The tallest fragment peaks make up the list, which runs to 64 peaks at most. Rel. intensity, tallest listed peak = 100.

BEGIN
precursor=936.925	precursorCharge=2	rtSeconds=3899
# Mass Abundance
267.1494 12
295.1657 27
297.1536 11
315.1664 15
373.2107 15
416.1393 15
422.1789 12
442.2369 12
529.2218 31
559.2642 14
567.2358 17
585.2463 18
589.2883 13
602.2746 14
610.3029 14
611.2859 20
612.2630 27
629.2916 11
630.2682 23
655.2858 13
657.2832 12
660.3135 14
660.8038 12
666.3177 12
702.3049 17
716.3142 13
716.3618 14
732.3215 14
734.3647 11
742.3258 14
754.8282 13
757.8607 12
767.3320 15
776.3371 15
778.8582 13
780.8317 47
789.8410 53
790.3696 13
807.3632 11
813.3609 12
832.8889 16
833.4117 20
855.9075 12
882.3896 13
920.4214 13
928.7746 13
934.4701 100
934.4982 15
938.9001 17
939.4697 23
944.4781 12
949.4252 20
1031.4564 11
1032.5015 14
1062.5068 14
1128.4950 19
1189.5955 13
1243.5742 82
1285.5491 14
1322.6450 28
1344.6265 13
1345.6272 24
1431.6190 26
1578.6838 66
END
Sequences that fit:
  ANDDLTPEHYQFFLY	75%
  none of these	25%
Precursor neutral mass: 1871.835 Da
Ion assignments: y2 295.1657 | b4 416.1393 | y3 442.2369 | b5 529.2218 | a6 602.2746 | b6-H2O 612.2630 | b6 630.2682 | internal PEHYQ 655.2858 | b12²⁺ 716.3142 | b13-H2O²⁺ 780.8317 | b13²⁺ 789.8410 | y8-H2O 1128.4950 | y9 1243.5742 | y10 1344.6265 | b12 1431.6190 | b13 1578.6838

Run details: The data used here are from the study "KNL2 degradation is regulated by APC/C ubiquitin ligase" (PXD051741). The sample derives from Arabidopsis thaliana. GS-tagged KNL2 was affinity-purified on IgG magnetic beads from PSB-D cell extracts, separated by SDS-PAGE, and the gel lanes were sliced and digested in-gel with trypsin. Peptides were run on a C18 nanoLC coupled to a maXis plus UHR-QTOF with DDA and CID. Sample conditions: extract: IgG bead affinity purification, in-gel tryptic digest. Digestion protease: trypsin. The spectra were recorded on maXis.